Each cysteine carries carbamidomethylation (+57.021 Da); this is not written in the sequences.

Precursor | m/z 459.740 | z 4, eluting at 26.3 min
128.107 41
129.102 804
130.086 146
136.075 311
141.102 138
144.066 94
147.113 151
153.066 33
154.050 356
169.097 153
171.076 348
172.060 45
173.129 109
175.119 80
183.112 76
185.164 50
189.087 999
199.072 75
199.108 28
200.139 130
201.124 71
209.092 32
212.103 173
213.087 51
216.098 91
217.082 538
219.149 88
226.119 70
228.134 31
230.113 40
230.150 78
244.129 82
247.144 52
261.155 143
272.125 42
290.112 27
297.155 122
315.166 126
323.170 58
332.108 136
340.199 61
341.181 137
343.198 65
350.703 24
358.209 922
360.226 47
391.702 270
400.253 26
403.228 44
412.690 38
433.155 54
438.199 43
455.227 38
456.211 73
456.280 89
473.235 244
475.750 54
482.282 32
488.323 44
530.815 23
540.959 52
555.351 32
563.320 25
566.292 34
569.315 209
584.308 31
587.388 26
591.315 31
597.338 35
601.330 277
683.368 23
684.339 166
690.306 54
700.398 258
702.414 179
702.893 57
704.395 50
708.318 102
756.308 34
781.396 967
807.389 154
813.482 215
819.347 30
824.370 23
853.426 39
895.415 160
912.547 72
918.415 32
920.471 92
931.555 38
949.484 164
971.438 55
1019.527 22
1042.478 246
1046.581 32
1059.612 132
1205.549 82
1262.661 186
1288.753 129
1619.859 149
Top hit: SESEDTKFVLVKDPNK
Posterior probability: 0.99
Mods: none; Theoretical neutral mass: 1834.9313 Da; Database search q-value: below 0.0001; Precursor neutral mass: 1834.931 Da
Peaks accounted for:
189.09: a2
358.21: y3
129.10: y1-H2O
217.08: b2
601.33: y5
700.40: y6
473.24: y4
813.48: y7
147.11: y1
1619.86: y14
130.09: y1-NH3
261.16: y2
341.18: y3-NH3
332.11: int(SED)
1059.61: y9
1288.75: y11
456.28: int(LVKD)
244.13: y2-NH3
199.07: b2-H2O
456.21: y4-NH3
912.55: y8
343.20: int(VKD)
340.20: y3-H2O
433.16: b4
360.23: int(FVL)
488.32: int(KFVL)
455.23: y4-H2O
584.31: y5-NH3
350.70: y6++
683.37: y6-NH3

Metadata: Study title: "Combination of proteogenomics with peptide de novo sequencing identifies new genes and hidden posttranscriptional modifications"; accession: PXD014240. Sampled organism(s): Sordaria macrospora. Sample details: strain: R19027 (wild type); genotype: wild type; genome: PRJNA391581; material: mycelium; time: 7 days; medium: BMM liquid medium; method: trypsin digestion, pH 8. Enzymatic digestion was performed using trypsin.